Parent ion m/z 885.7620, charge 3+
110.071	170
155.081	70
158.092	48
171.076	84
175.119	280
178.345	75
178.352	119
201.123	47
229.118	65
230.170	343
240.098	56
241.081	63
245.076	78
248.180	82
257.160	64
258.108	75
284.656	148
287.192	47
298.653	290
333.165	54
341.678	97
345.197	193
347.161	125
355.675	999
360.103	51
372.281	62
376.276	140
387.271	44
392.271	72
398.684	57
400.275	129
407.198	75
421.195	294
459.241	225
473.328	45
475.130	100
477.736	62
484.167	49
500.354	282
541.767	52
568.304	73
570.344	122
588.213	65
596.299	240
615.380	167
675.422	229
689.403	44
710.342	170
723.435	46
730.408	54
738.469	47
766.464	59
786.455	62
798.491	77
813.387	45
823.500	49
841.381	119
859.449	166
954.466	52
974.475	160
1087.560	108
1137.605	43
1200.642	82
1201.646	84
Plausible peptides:
  (+229.16)-N(+0.98)NHNMLQEEDLIDEDDILVR | 98%
Error: -2.1 ppm; Bonds covered: 16 of 19; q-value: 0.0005; Protein's organism: Mus musculus; Residues the ladder does not order: E8-D10, L18-V19
Matched peaks:
- 175.119: y1 +R
- 387.271: y3 +LV
- 500.354: y4 +I
- 615.380: y5 +D
- 730.408: y6 +D
- 859.449: y7 +E
- 974.475: y8 +D
- 1087.560: y9 +I
- 1200.642: y10 +L
- 345.197: b1 +(+229.16)-N(+0.98)
- 459.241: b2 +N
- 596.299: b3 +H
- 298.653: b3^2
- 710.342: b4 +N
- 355.675: b4^2
- 841.381: b5 +M
- 421.195: b5^2
- 954.466: b6 +L
- 477.736: b6^2
- 541.767: b7^2 +Q
- 158.092: y1-17
- 257.160: y2-17
- 347.161: b4-17^2
- 568.304: a3
- 813.387: a5
- 201.123: internal DL-28
- 229.118: internal DL
- 240.098: internal QE-18
- 245.076: internal ED
- 258.108: internal QE
- 360.103: internal DED
- 475.130: internal DEDD
- 110.071: imm. H
- 230.170: whole tag
- 1201.646: y10 13C

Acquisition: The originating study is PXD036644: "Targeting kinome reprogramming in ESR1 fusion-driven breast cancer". Species listed for the study: Homo sapiens and Mus musculus. Digest: trypsin. Note that the data were acquired on LTQ Orbitrap with HCD fragmentation.